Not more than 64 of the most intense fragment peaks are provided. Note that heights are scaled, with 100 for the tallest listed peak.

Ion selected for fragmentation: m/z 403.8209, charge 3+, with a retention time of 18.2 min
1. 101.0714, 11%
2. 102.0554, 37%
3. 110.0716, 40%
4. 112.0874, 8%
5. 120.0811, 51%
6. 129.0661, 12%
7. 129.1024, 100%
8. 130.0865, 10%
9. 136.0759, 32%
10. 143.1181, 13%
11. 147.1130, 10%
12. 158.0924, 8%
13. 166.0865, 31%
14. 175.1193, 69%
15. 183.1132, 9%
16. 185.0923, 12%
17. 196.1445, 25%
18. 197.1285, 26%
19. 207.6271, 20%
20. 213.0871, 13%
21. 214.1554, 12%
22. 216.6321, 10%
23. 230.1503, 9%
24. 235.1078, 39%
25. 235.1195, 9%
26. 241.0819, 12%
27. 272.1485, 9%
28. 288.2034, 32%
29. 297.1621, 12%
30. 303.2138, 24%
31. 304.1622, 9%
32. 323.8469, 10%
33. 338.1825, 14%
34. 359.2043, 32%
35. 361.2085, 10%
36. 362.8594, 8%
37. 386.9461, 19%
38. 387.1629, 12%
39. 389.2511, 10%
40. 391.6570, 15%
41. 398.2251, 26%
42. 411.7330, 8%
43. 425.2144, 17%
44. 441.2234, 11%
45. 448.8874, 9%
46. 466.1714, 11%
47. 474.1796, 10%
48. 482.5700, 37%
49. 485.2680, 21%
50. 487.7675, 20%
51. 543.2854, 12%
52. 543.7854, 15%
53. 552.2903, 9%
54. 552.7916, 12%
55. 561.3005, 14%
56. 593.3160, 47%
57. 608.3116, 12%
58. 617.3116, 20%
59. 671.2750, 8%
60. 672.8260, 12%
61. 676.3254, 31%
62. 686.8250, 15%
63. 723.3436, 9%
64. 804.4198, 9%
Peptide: DFM(+15.99)EDDHER (confidence 99%)
Theoretical neutral mass: 1208.4404 Da
Explained intensity: 25%
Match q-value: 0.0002
Protein match: E3 ubiquitin-protein ligase UBR2 (Ubr2, Q6WKZ8)
Order taken from the database: D1-F2, M3-E4
Assigned peaks: 102.06 -> imm(E), 110.07 -> imm(H), 112.09 -> imm(R-NH3), 120.08 -> imm(F), 158.09 -> y1-NH3, 175.12 -> y1, 235.11 -> a2, 304.16 -> y2, 391.66 -> y6-H2O 2+, 441.22 -> y3, 474.18 -> y7 2+, 671.28 -> y5

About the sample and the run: Organism of origin: Mus musculus. Experimental condition: strain: T. gondii ME49 expressing GFP and luciferase; material: bone marrow-derived dendritic cells; treatment: Toxoplasma gondii infection; time: 2 h post-infection. The digesting enzyme was trypsin. Which instrument and fragmentation? Q Exactive HF and HCD.